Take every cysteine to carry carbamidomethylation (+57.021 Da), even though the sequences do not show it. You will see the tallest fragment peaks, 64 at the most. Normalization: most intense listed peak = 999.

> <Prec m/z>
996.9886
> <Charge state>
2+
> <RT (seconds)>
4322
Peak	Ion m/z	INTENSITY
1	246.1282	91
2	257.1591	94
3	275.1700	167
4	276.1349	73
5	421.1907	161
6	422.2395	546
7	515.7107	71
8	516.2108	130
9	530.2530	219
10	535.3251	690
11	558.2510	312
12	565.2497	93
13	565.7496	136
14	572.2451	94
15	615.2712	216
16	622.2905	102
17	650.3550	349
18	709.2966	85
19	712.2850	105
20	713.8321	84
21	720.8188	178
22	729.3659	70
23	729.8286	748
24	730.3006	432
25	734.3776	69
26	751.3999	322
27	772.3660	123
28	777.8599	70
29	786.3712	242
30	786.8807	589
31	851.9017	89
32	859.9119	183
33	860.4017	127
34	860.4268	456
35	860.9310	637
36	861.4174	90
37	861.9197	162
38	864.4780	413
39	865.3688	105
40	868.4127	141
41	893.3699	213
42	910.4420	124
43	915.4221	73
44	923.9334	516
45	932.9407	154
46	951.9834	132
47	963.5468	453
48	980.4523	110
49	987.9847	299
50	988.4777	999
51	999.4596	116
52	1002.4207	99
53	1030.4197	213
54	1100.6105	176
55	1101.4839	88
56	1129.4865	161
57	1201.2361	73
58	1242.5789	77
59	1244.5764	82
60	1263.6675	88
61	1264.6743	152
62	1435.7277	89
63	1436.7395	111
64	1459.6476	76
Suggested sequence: CIFHGDYHVLTDIFQK - secure, 99%
Modified residues: only the fixed ones
Calculated monoisotopic mass: 1991.9564 Da
Explained intensity: 77%
Ion assignments: prec-NH3^2+ at 988.4777, b12^2+ at 729.8286, y4 at 535.3251, y14^2+ isotope at 860.9310, y3 at 422.2395, b15^2+ at 923.9334, y14^2+ at 860.4268, y8 at 963.5468, b6 at 730.3006, y7 at 864.4780, y5 at 650.3550, y6 at 751.3999, b4 at 558.2510, prec-H2O^2+ at 987.9847, b13^2+ at 786.3712, a4 at 530.2530, b5 at 615.2712, b7 at 893.3699, b8 at 1030.4197, b14^2+ at 859.9119, b12-H2O^2+ at 720.8188, y9 at 1100.6105, y2 at 275.1700, b9 at 1129.4865, b3 at 421.1907, y12 isotope at 1436.7395, b6-H2O at 712.2850, a7 at 865.3688, a8 at 1002.4207, y2-H2O at 257.1591, b9^2+ at 565.2497, a2 at 246.1282, y14-NH3^2+ at 851.9017, y12 at 1435.7277, y10 at 1263.6675, b10 at 1242.5789, FQ internal at 276.1349, b15-NH3^2+ at 915.4221, b8^2+ at 515.7107, y6-NH3 at 734.3776

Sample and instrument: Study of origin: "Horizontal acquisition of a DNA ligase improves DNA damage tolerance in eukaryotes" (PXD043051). The biological material was derived from Adineta vaga. Experimental condition: material: whole animal soluble protein extract. Proteolysis was carried out with trypsin. Data were collected on timsTOF Pro.